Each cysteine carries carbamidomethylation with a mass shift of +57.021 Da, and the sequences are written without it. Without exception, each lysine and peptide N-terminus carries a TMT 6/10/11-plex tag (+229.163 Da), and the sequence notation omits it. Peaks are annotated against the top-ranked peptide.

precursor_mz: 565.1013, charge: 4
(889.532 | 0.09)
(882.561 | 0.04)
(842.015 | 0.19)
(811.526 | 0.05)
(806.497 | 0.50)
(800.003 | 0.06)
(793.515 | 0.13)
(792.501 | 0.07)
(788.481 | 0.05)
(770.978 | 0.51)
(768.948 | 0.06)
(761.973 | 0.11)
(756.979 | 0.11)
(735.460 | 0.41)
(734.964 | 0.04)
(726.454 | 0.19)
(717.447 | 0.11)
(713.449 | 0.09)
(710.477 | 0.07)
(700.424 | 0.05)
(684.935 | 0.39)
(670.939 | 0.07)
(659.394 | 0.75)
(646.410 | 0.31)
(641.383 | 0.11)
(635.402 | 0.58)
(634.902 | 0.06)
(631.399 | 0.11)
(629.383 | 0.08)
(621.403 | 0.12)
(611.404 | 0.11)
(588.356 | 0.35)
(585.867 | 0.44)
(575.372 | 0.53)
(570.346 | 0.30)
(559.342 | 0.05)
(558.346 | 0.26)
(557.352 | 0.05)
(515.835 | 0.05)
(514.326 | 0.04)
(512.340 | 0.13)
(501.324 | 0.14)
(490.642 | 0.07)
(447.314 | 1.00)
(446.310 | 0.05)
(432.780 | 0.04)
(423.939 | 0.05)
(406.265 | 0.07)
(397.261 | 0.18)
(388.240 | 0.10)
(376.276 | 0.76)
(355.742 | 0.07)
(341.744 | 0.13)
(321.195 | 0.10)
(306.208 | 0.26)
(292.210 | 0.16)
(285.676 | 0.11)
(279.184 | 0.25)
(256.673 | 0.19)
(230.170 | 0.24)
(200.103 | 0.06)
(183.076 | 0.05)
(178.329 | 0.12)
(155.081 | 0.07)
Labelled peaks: 376.276 = y1, 447.314 = y2, 575.372 = y3, 646.410 = y4, 717.447 = y5, 788.481 = y6, 889.532 = y7, 800.003 = y12^2+, 557.352 = y13^3+, 388.240 = b2, 501.324 = b3, 588.356 = b4, 659.394 = b5, 585.867 = b8^2+, 635.402 = b9^2+, 684.935 = b10^2+, 735.460 = b11^2+, 770.978 = b12^2+, 806.497 = b13^2+, 842.015 = b14^2+, 558.346 = y3-NH3, 629.383 = y4-NH3, 700.424 = y5-NH3, 570.346 = b4-H2O, 641.383 = b5-H2O, 726.454 = b11-H2O^2+, 761.973 = b12-H2O^2+, 631.399 = a5, 155.081 = PG internal, 200.103 = AQ internal, 512.340 = PGK internal, 710.477 = PGKVV internal, 811.526 = PGKVVT internal, 230.170 = intact tag
Leading candidate: GTISAPGKVVTAAAQAK
ID confidence: 99%
PTMs: only the fixed ones; Formula: C92[13C]12H180N23[15N]3O28; Theoretical neutral mass: 2256.3774 Da; Error: -0.6 ppm; Share of listed intensity explained: 76%; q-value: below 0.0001; Protein: Treacle protein (TCOF1, Q13428); Protein's organism: Homo sapiens

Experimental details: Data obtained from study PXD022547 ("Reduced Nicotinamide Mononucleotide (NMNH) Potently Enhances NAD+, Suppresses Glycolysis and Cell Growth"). The sample analysed here came from Homo sapiens. Sample details: material: cultured cells. Proteolysis was carried out with trypsin. Peptides were fragmented with HCD and the spectra were recorded on Orbitrap Fusion Lumos.